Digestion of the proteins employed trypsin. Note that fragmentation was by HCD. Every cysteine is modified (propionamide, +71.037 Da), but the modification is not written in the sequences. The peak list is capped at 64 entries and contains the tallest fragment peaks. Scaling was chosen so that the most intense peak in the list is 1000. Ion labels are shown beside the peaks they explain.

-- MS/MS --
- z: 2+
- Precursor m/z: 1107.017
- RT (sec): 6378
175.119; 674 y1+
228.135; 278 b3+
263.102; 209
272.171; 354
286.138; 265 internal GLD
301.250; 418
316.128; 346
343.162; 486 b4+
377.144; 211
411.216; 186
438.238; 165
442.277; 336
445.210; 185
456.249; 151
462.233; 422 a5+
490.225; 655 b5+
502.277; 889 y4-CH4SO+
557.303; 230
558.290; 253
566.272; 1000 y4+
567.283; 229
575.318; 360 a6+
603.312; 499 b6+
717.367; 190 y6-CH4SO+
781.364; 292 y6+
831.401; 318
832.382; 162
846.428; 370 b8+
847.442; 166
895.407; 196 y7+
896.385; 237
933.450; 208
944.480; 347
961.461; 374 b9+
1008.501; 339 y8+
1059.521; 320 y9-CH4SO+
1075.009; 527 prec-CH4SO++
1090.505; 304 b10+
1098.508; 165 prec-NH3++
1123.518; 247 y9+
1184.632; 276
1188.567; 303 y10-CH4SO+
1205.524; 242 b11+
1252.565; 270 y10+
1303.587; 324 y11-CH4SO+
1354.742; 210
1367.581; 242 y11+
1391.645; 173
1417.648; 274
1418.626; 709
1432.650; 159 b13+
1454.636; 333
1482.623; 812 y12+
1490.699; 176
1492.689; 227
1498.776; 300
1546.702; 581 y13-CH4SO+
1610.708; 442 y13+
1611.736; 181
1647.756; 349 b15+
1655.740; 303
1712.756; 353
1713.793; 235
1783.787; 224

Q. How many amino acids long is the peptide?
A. Its length is 19 residues.

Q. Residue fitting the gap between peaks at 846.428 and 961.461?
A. The match is aspartate (D): gap 115.033, residue mass 115.027.

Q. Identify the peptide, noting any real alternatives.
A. GGLDFLKDDEN[+0.9840]INSQPFM[+15.9949]R - probable; else GGLDFLKDDEN[+0.9840]INSQP[+15.9949]FMR - unlikely

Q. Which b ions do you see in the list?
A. b3, b4, b5, b6, b8, b9, b10, b11, b13 and b15.

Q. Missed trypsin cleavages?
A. 1, after K7.